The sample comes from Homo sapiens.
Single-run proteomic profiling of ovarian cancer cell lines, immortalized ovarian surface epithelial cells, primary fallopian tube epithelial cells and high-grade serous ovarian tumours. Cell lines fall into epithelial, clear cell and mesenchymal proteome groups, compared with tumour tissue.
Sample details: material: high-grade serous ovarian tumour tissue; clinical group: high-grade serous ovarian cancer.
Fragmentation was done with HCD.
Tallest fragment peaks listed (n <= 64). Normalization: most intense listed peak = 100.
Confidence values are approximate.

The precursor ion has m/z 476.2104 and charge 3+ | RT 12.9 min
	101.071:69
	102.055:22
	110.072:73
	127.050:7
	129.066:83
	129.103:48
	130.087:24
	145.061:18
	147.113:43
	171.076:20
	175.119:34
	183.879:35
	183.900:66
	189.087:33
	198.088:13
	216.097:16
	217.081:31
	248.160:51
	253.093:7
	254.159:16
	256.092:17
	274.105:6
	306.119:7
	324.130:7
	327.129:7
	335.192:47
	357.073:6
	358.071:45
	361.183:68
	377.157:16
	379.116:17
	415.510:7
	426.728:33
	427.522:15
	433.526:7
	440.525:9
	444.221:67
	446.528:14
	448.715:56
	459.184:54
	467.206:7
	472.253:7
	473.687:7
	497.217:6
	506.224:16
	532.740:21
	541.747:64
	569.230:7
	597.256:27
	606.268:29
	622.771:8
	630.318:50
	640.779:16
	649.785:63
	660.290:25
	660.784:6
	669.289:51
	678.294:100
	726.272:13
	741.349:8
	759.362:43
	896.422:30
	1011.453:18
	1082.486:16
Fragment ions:
  147.113 y1
  248.160 y2
  335.192 y3
  472.253 y4
  630.318 y6
  759.362 y7
  896.422 y8
  448.715 y8++
  1011.453 y9
  506.224 y9++
  1082.486 y10
  541.747 y10++
  606.268 y11++
  649.785 y12++
  433.526 y12+++
  678.294 y13++
  129.066 b2
  216.097 b3
  129.103 y1-H2O
  130.087 y1-NH3
  741.349 y7-H2O
  532.740 y10-H2O++
  597.256 y11-H2O++
  640.779 y12-H2O++
  669.289 y13-H2O++
  198.088 b3-H2O
  327.129 b4-H2O
  101.071 a2
  127.050 int GS-H2O
  145.061 int GS
  171.076 int ST-H2O
  189.087 int ST
  217.081 int SE
  253.093 int DH
  256.092 int GSE-H2O
  274.105 int GSE
  324.130 int ADH
  102.055 immonium E
  110.072 immonium H
Candidate peptides: {"AGSEADHEGTHSTK": 0.99}
Modified residues: none
Chemical formula: C56H87N19O25
Calculated monoisotopic mass: 1425.6120 Da
Error: -1.9 ppm
Intensity explained: 68%
Cleavages seen: 12 of 13
Protein: Fibrinogen alpha chain (FGA, P02671)
Protein positions: 607-620
Protein's organism: Homo sapiens
Order not shown by the fragments: G9-T10